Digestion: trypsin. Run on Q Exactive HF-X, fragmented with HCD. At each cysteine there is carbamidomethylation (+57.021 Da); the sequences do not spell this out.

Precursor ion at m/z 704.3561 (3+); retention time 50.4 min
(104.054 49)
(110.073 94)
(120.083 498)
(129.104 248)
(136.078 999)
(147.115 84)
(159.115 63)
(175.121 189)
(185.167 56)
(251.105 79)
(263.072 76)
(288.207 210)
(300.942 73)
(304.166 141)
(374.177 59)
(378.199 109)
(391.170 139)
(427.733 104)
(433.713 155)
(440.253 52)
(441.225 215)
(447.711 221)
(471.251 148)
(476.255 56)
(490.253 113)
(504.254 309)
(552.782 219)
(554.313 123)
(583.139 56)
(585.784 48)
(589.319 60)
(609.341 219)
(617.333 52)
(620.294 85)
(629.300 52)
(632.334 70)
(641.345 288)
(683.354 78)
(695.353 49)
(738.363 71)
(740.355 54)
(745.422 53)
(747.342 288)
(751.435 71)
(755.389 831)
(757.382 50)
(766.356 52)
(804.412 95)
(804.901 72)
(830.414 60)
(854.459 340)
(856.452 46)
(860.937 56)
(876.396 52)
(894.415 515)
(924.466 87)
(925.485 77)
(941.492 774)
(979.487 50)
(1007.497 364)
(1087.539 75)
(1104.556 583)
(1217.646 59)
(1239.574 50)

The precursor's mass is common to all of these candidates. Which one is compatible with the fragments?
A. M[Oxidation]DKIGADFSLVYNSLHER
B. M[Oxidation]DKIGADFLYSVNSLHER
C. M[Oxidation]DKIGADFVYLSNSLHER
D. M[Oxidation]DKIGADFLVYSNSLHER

The answer is B. How many b and y ions match? 17 for A, 25 for B, 17 for C and 20 for D.

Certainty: high
Labelled peaks: 104.054 immonium M; 110.073 immonium H; 120.083 immonium F; 136.078 immonium Y; 175.121 y1; 251.105 internal-YS; 263.072 b2; 304.166 y2; 374.177 b7++; 378.199 y6++; 391.170 b3; 427.733 y7++; 440.253 b4-CH4SO; 441.225 y3; 447.711 b8++; 471.251 y8++; 504.254 b4; 552.782 y9++; 554.313 y4; 585.784 b10++; 620.294 b11-H2O++; 629.300 b11++; 641.345 y5; 738.363 y6-NH3; 747.342 b7; 755.389 y6; 804.412 y14++; 830.414 b8-CH4SO; 854.459 y7; 860.937 y15++; 876.396 b8-H2O; 894.415 b8; 924.466 y8-NH3; 941.492 y8; 1007.497 b9; 1087.539 y9-NH3; 1104.556 y9; 1217.646 y10; 1239.574 b11-H2O